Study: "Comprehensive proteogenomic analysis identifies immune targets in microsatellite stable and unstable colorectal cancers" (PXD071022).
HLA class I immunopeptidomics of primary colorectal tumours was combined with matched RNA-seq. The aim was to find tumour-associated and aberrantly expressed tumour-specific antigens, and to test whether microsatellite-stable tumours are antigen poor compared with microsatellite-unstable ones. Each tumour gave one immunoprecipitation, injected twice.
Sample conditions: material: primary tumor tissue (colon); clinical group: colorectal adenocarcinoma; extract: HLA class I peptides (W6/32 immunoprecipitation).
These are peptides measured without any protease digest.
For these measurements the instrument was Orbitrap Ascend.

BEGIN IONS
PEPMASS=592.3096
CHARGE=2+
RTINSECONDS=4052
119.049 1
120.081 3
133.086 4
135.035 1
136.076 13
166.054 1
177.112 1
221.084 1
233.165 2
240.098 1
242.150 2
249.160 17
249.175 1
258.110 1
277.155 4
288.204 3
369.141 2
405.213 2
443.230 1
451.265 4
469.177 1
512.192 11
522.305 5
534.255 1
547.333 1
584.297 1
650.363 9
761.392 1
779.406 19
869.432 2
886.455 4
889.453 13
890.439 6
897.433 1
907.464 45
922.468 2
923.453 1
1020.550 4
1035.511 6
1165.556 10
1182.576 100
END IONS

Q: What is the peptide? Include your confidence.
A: YLQEQAYRL
Conf.: 0.99
Alternative assignments: nothing close

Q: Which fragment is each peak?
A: 907.464 (y7), 779.406 (y6), 249.160 (a2), 889.453 (y7-18), 136.076 (immonium Y), 650.363 (y5), 890.439 (y7-17), 522.305 (y4), 277.155 (b2), 1020.550 (y8), 451.265 (y3), 288.204 (y2), 405.213 (b3), 242.150 (LQ internal), 258.110 (QE internal), 534.255 (b4), 761.392 (y6-18), 240.098 (QE-18 internal)